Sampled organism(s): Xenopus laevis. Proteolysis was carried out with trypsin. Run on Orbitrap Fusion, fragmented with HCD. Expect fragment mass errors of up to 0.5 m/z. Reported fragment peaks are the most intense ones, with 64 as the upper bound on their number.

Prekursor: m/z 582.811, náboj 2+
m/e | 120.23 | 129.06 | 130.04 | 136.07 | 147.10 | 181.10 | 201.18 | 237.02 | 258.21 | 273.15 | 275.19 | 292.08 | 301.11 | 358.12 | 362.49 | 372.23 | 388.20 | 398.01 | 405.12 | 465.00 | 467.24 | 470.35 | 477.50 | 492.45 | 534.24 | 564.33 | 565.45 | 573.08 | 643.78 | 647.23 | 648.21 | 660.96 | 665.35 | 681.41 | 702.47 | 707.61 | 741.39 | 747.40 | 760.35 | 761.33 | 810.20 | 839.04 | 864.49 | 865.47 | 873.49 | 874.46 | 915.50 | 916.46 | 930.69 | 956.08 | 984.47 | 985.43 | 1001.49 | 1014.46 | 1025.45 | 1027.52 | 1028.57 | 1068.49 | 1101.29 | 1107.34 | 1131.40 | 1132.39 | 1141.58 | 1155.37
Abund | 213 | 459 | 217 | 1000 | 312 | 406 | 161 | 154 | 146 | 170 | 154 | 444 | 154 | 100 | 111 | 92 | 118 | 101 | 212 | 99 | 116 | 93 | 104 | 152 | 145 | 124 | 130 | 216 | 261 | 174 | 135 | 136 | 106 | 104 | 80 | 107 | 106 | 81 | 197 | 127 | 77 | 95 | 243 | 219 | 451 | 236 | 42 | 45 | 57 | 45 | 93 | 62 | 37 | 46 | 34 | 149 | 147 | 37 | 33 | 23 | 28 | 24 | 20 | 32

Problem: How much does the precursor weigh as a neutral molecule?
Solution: It comes to 1163.607 Da, via (m/z − 1.00728) × 2.

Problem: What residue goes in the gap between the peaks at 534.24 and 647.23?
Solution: The spacing comes out at 112.99. That corresponds to leucine or isoleucine (L/I), residue mass 113.08.

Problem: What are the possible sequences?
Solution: YQLLIEEEK
Assignment confidence: 99%
Runners-up: none close

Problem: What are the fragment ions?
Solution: 129.06: y1-18 | 147.10: y1 | 275.19: b2-17 | 292.08: b2 | 388.20: b3-17 or y3-17 | 405.12: y3 or b3 | 534.24: y4 | 647.23: y5 | 760.35: y6 or b6 | 873.49: y7 | 874.46: y7 isotope | 984.47: y8-17 | 985.43: y8-17 isotope

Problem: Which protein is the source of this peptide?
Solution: Ubiquitin carboxyl-terminal hydrolase (uchl5.L, Q0D260), residues 267 to 275 (shared; other genes: 2).

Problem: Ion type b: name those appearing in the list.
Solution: b2.